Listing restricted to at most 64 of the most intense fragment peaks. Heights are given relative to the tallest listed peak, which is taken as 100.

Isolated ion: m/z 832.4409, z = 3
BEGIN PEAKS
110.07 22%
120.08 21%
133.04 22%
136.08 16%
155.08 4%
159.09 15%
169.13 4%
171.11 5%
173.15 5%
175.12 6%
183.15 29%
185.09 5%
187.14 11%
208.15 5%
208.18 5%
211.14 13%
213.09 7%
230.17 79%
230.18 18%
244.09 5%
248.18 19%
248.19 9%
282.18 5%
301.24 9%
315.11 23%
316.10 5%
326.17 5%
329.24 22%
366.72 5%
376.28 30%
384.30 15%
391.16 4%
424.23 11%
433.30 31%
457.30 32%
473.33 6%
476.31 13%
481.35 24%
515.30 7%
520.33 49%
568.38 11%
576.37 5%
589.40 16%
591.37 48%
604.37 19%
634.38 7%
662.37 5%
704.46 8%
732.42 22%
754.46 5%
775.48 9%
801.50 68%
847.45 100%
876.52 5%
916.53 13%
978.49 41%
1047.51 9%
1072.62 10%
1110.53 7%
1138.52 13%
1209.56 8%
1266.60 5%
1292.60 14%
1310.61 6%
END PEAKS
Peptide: (+229.16)-VQFQDMC(+57.02)ATIGVDPLASGK(+229.16)
Confidence: high
Other contenders: none
PTMs: a TMT 6/10/11-plex tag on the N-terminus, carbamidomethylation on C7 and a TMT 6/10/11-plex tag on K19 | Precursor mass error: +1.7 ppm | Intensity explained: 70% | Bond coverage: 17 of 18 | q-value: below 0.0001 | Source protein: Vacuolar-sorting protein SNF8 (SNF8, Q96H20) | Taxon: Homo sapiens | Observed mass: 2494.301 Da
Fragment ions:
BEGIN PEAKS
110.07 22% (none)
120.08 21% (immonium F)
133.04 22% (immonium C(cam))
136.08 16% (none)
155.08 4% (none)
159.09 15% (none)
169.13 4% (none)
171.11 5% (int. IG)
173.15 5% (none)
175.12 6% (none)
183.15 29% (int. PL-CO)
185.09 5% (int. DP-CO)
187.14 11% (none)
208.15 5% (none)
208.18 5% (none)
211.14 13% (int. PL)
213.09 7% (int. DP)
230.17 79% (intact tag)
230.18 18% (none)
244.09 5% (int. QD)
248.18 19% (none)
248.19 9% (none)
282.18 5% (int. PLA)
301.24 9% (a1)
315.11 23% (none)
316.10 5% (none)
326.17 5% (int. DPL)
329.24 22% (b1)
366.72 5% (none)
376.28 30% (y1)
384.30 15% (none)
391.16 4% (int. FQD)
424.23 11% (none)
433.30 31% (y2)
457.30 32% (b2)
473.33 6% (none)
476.31 13% (none)
481.35 24% (none)
515.30 7% (none)
520.33 49% (y3)
568.38 11% (none)
576.37 5% (a3)
589.40 16% (none)
591.37 48% (y4)
604.37 19% (b3)
634.38 7% (none)
662.37 5% (none)
704.46 8% (y5)
732.42 22% (b4)
754.46 5% (none)
775.48 9% (none)
801.50 68% (y6)
847.45 100% (b5)
876.52 5% (none)
916.53 13% (y7)
978.49 41% (b6)
1047.51 9% (none)
1072.62 10% (y9)
1110.53 7% (a7)
1138.52 13% (b7)
1209.56 8% (b8)
1266.60 5% (none)
1292.60 14% (b9-H2O)
1310.61 6% (b9)
END PEAKS

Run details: Organism of origin: Homo sapiens. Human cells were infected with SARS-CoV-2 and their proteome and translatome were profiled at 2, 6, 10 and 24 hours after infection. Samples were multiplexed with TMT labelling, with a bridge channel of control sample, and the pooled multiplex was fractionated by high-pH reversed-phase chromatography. The proteins underwent trypsin digestion. Acquired on Q Exactive HF with HCD.